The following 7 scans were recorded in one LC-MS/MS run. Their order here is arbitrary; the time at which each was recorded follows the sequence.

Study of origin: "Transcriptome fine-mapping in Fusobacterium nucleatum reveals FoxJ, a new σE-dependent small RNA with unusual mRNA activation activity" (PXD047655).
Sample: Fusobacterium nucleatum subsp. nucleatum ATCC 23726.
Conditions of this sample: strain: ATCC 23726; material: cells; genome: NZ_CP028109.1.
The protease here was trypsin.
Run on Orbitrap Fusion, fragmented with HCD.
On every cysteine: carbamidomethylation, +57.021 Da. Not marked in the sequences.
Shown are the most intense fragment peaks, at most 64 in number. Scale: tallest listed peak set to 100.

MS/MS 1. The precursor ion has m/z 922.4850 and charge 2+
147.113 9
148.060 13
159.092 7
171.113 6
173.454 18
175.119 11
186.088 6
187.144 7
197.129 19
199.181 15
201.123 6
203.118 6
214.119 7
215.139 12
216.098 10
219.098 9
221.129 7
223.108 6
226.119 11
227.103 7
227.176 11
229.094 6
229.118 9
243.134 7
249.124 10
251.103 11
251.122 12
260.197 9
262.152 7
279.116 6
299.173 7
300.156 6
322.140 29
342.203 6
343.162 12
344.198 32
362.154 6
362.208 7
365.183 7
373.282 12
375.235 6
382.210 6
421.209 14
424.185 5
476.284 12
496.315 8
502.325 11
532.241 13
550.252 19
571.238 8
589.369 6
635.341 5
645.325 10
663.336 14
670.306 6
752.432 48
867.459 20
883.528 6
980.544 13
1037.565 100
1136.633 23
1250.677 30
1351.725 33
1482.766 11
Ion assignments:
  171.11 internal-GL
  175.12 y1
  187.14 a2
  197.13 b2-H2O
  201.12 internal-LS
  214.12 internal-NV
  215.14 b2
  216.10 internal-TN
  221.13 internal-TF-CO
  229.12 internal-LD
  249.12 internal-TF
  251.12 internal-FM-CO
  262.15 y2
  279.12 internal-FM
  344.20 b3-H2O
  362.21 b3
  375.24 y3
  476.28 y4
  589.37 y5
  752.43 y6
  867.46 y7
  980.54 y8
  1037.57 y9
  1136.63 y10
  1250.68 y11
  1351.73 y12
  1482.77 y13
Leading candidate: LTFMTNVGLDYLTLSR
Confidence: secure, 99%
Eluted at 121.3 min

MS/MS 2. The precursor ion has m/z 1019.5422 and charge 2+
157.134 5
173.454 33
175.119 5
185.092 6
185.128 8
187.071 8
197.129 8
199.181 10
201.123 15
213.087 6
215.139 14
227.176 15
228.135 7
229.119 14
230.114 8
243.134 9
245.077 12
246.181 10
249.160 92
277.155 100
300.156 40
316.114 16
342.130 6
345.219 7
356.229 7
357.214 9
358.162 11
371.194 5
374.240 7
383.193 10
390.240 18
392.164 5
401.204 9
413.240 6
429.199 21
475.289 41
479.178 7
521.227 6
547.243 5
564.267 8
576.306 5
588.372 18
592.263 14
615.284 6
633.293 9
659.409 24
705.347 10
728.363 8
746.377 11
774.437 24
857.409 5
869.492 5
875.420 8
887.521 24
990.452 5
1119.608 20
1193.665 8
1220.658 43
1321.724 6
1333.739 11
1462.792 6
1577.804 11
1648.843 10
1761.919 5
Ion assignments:
  157.13 internal-IA-CO
  185.13 internal-IA
  187.07 internal-AD
  197.13 internal-IT-H2O
  199.18 internal-LI-CO
  201.12 internal-LD-CO
  215.14 internal-IT
  227.18 internal-LI
  228.14 internal-QV
  229.12 internal-LD
  230.11 internal-TQ
  243.13 internal-EI
  245.08 internal-DE
  246.18 y2
  249.16 a2
  277.16 b2
  300.16 internal-IAD
  316.11 internal-ADE
  356.23 y3-H2O
  357.21 y3-NH3
  358.16 internal-DEI
  374.24 y3
  390.24 b3
  401.20 internal-DALT
  413.24 internal-LIAD
  429.20 internal-IADE
  475.29 y4
  576.31 b5
  588.37 y5
  659.41 y6
  705.35 b6
  774.44 y7
  887.52 y8
  1119.61 y10
  1220.66 y11
  1333.74 y12
  1462.79 y13
  1577.80 y14
  1648.84 y15
  1761.92 y16
Leading candidate: YLIADEITTMLDALTQVK
Confidence: secure, 99%
Eluted at 133.7 min

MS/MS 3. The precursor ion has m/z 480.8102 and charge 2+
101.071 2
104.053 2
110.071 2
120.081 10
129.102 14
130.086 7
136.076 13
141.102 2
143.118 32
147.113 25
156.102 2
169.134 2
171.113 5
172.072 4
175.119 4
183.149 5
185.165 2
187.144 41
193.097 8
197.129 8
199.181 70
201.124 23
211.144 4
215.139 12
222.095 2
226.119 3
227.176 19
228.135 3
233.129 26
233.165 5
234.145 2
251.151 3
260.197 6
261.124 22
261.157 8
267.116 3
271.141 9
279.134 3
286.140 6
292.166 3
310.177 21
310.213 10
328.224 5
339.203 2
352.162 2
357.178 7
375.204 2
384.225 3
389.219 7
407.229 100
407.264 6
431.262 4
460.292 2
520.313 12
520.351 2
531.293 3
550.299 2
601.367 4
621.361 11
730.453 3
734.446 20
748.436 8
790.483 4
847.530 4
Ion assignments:
  129.10 y1-H2O
  130.09 y1-NH3
  136.08 imm. Y
  147.11 y1
  183.15 internal-LP-CO
  187.14 internal-IT-CO
  197.13 internal-IT-H2O
  199.18 a2
  211.14 internal-LP
  215.14 internal-IT
  227.18 b2
  233.13 internal-PY-CO
  261.12 internal-PY
  292.17 y2-H2O
  310.18 y2
  310.21 internal-IIT-H2O
  328.22 internal-IIT
  389.22 y3-H2O
  407.23 y3
  520.31 y4
  621.36 y5
  734.45 y6
  847.53 y7
Leading candidate: IIITLPYK
Confidence: secure, 99%
Eluted at 90.0 min

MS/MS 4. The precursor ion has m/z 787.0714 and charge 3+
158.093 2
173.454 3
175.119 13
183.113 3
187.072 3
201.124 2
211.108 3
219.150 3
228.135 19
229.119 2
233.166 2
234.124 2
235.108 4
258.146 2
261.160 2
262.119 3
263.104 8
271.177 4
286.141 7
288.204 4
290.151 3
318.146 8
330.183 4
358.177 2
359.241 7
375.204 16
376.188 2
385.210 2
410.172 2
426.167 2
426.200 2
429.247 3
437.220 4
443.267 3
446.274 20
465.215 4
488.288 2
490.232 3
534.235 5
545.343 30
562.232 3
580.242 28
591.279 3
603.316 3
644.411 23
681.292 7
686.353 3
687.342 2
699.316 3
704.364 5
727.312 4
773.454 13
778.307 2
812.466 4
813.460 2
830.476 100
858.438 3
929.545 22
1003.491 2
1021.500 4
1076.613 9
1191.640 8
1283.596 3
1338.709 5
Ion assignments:
  158.09 y1-NH3
  175.12 y1
  187.07 internal-GE
  201.12 internal-LD-CO
  211.11 b2-NH3
  228.14 b2
  229.12 internal-LD
  233.17 internal-FL-CO
  234.12 internal-NF-CO
  235.11 internal-FD-CO
  258.15 internal-VSA
  261.16 internal-FL
  262.12 internal-NF
  263.10 internal-FD
  271.18 y2-NH3
  286.14 internal-VGE
  288.20 y2
  318.15 internal-PGY
  358.18 b3-NH3
  359.24 y3
  375.20 b3
  376.19 internal-FLD
  385.21 internal-VGEV
  410.17 internal-FDF
  426.17 internal-YFD
  429.25 y4-NH3
  446.27 y4
  465.22 internal-PGYF
  488.29 b4
  490.23 internal-NFLD
  545.34 y5
  580.24 internal-PGYFD
  603.32 b5
  644.41 y6
  686.35 b6-H2O
  687.34 b6-NH3
  704.36 b6
  727.31 internal-PGYFDF
  773.45 y7
  812.47 y8-H2O
  830.48 y8
  858.44 b8
  929.55 y9
  1003.49 b9-H2O
  1021.50 b9
  1076.61 y10
  1191.64 y11
  1283.60 b11
  1338.71 y12
Leading candidate: LNFLDTPGYFDFVGEVVSALR
Confidence: secure, 99%
Eluted at 133.2 min

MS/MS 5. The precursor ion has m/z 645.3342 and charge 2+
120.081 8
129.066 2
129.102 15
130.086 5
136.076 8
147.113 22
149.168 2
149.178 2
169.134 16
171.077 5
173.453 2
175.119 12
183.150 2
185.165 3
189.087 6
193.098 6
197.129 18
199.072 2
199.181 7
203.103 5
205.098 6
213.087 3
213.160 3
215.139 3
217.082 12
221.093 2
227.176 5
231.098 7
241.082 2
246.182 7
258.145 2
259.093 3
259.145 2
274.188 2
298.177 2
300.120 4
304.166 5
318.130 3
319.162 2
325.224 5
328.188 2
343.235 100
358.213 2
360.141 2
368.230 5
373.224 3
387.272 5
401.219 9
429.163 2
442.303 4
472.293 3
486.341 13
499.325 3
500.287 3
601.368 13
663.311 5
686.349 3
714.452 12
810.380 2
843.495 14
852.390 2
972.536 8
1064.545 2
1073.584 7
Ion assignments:
  175.12 y1
  189.09 a2
  199.07 b2-H2O
  217.08 b2
  274.19 y2
  300.12 b3-H2O
  318.13 b3
  328.19 internal-IDV
  360.14 internal-TEE
  387.27 y3
  429.16 b4-H2O
  486.34 y4
  601.37 y5
  714.45 y6
  843.50 y7
  972.54 y8
  1073.58 y9
Leading candidate: TDTEEIDVLVR
Confidence: secure, 99%
Eluted at 80.7 min

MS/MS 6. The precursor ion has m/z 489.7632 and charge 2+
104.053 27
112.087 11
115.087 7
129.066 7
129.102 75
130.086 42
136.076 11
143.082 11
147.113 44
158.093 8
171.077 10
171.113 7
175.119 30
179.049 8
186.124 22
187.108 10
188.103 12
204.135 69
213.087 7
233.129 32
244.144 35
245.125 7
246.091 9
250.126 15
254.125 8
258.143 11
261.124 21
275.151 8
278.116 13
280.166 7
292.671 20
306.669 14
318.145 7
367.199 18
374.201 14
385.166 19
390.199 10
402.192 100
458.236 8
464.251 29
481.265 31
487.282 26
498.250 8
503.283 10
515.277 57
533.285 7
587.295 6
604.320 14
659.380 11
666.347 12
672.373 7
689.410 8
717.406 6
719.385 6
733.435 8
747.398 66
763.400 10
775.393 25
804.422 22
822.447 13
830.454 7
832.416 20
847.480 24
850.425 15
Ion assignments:
  104.05 imm. M
  112.09 imm. R-NH3
  129.10 y1-H2O
  130.09 y1-NH3
  136.08 imm. Y
  147.11 y1
  186.12 y2-H2O
  187.11 y2-NH3
  204.14 y2
  233.13 internal-PY-CO
  246.09 b2
  258.14 b4++
  261.12 internal-PY
  306.67 b5++
  318.15 internal-PYG
  367.20 y3
  374.20 a3
  385.17 b3-NH3
  402.19 b3
  464.25 y4
  487.28 a4
  498.25 b4-NH3
  515.28 b4
  733.44 y6
  747.40 a6
  775.39 b6
  804.42 a7
  830.45 y7-NH3
  832.42 b7
  847.48 y7
Leading candidate: MNRIPYGK
Confidence: secure, 99%
Eluted at 41.1 min

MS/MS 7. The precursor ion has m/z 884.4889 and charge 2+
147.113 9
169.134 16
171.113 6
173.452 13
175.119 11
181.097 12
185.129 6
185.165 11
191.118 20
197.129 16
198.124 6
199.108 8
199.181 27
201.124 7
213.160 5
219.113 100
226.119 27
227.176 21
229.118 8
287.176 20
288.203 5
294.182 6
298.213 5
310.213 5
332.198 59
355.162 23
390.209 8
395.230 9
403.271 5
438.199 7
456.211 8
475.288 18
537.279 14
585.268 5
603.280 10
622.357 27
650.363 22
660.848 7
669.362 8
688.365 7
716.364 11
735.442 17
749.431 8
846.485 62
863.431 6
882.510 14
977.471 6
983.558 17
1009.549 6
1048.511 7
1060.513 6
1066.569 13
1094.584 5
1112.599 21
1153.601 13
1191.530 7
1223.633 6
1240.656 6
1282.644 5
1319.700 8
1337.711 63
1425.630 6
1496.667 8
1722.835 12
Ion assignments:
  147.11 y1
  169.13 internal-VP-CO
  185.13 internal-AI
  185.17 internal-IV-CO
  191.12 a2
  197.13 internal-VP
  198.12 internal-PQ-CO
  213.16 internal-IV
  219.11 b2
  226.12 internal-PQ
  310.21 internal-IVP
  332.20 b3
  355.16 internal-PQE
  456.21 internal-PQET
  475.29 y5
  603.28 internal-PQETF
  622.36 y6
  660.85 y12-NH3++
  669.36 y12++
  716.36 internal-PQETFL
  735.44 y7
  882.51 y8
  983.56 y9
  1094.58 y10-H2O
  1112.60 y10
  1223.63 y11-NH3
  1240.66 y11
  1319.70 y12-H2O
  1337.71 y12
Leading candidate: FAIVPQETFLFGGTIK
Confidence: secure, 99%
Eluted at 120.8 min